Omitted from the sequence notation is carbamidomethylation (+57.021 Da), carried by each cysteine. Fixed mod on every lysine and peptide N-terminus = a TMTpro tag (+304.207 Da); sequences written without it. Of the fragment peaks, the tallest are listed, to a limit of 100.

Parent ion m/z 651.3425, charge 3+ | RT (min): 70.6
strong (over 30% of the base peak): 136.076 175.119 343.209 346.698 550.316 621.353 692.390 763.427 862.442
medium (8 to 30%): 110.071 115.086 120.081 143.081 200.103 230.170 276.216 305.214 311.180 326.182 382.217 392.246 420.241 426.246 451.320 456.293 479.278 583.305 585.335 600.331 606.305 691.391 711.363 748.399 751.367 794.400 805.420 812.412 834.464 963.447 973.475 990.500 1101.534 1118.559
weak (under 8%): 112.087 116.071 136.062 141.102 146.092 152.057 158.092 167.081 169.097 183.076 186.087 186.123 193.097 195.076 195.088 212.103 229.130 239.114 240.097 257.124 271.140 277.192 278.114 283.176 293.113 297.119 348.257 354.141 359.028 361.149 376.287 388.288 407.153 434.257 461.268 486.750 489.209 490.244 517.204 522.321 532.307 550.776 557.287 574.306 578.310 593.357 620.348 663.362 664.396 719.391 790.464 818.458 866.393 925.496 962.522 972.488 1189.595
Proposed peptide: SSAAAAAQQGGYEIPAR 0.99
Molecular formula: C77[13C]7H135N23[15N]2O28
Theoretical neutral mass: 1951.0084 Da
Precursor error: -1.4 ppm
Explained intensity: 63%
Bonds covered: 15 of 16
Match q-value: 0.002
Source protein: Kinesin light chain 1 (KLC1, Q07866)
Protein positions: 196-212
Measured neutral mass: 1951.006 Da
Termini: one end was not made by the enzyme
Order not fixed by the main ion series: P15-A16
Ions assigned:
175.119 → y1
343.209 → y3
456.293 → y4
585.335 → y5
748.399 → y6
805.420 → y7
862.442 → y8
990.500 → y9
1118.559 → y10
1189.595 → y11
392.246 → b1
479.278 → b2
550.316 → b3
621.353 → b4
692.390 → b5
763.427 → b6
834.464 → b7
962.522 → b8
158.092 → y1-NH3
229.130 → y2-NH3
326.182 → y3-NH3
972.488 → y9-H2O
973.475 → y9-NH3
486.750 → y9-H2O 2+
1101.534 → y10-NH3
550.776 → y10-H2O 2+
461.268 → b2-H2O
532.307 → b3-H2O
522.321 → a3
593.357 → a4
664.396 → a5
115.086 → AA-CO internal
141.102 → PA-CO internal
143.081 → AA internal
169.097 → PA internal
186.087 → QG internal
200.103 → AQ internal
257.124 → QQ internal
271.140 → AAQ internal
278.114 → GGY internal
293.113 → YE internal
407.153 → GGYE internal
112.087 → immonium R-NH3
136.076 → immonium Y
305.214 → intact tag

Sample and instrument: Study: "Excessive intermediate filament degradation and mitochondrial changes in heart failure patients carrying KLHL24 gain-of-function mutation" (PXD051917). Organism of origin: Homo sapiens. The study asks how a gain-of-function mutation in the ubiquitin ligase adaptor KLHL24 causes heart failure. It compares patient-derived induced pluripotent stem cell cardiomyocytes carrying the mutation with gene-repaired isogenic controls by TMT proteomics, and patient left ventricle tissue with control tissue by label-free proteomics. Enzyme: trypsin. Measured on Orbitrap Exploris 480 (HCD).